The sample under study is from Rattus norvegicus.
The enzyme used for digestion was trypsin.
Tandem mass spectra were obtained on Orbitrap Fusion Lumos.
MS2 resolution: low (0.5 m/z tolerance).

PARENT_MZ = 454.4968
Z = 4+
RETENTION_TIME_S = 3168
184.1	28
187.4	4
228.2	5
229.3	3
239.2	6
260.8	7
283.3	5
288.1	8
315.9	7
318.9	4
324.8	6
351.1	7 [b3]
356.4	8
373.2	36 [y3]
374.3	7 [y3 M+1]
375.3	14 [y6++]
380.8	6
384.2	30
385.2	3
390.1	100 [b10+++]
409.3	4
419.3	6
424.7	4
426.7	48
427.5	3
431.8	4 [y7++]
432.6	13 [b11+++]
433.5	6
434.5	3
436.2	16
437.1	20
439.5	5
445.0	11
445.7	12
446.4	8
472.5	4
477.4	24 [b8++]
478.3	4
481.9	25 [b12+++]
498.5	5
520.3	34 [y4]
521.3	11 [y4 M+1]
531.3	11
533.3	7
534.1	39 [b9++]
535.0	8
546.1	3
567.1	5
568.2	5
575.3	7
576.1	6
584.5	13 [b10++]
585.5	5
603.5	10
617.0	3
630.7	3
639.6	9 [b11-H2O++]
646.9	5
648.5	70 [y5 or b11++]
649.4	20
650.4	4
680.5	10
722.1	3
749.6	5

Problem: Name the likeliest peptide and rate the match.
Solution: GRHDVLFQITQFPTR - 0.99